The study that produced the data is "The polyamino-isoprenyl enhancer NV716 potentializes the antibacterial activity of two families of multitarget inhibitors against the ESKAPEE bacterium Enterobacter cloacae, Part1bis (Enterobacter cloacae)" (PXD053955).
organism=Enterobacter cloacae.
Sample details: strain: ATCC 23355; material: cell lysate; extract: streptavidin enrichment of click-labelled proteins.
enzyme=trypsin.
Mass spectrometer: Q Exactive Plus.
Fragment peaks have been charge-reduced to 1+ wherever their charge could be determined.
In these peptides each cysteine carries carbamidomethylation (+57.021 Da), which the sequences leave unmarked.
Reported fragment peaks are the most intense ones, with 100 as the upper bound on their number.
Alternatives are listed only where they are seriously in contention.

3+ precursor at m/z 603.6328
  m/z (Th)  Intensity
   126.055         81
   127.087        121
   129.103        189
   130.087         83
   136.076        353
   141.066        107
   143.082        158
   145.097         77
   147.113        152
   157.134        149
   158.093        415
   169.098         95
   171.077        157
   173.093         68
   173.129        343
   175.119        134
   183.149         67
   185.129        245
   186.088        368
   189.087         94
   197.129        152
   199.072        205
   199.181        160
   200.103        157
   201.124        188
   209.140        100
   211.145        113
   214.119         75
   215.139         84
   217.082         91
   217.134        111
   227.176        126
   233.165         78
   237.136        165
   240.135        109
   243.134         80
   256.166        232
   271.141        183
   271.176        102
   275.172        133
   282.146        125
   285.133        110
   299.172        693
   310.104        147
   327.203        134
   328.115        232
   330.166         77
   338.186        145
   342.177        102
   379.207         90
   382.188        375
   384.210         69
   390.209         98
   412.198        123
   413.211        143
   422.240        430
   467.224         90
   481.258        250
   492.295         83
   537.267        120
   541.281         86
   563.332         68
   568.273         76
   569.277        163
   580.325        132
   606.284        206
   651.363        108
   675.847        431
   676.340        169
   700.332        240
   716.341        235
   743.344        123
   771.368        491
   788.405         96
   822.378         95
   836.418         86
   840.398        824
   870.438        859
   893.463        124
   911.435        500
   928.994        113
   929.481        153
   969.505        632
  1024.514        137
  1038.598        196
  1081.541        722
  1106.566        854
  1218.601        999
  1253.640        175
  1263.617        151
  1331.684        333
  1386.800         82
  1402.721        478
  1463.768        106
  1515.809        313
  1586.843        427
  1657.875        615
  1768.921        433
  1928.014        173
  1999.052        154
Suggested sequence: ESELPFHVVAYDFGAK
Confidence: firm
Mods: none; Calculated mass: 1807.8781 Da; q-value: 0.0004
Matched peaks: 147.113: y1, 275.172: y3, 422.240: y4, 537.267: y5, 700.332: y6, 771.368: y7, 870.438: y8, 969.505: y9, 1106.566: y10, 1253.640: y11, 675.847: y12²⁺, 1463.768: y13, 217.082: b2, 840.398: b7, 129.103: y1-H2O, 130.087: y1-NH3, 201.124: y2-NH3, 199.072: b2-H2O, 328.115: b3-H2O, 822.378: b7-H2O, 189.087: a2, 330.166: internal-SEL, 382.188: internal-PFH, 384.210: internal-FHV, 481.258: internal-PFHV, 580.325: internal-PFHVV, 651.363: internal-PFHVVA, 136.076: Imm-Y, 676.340: y12²⁺ isotope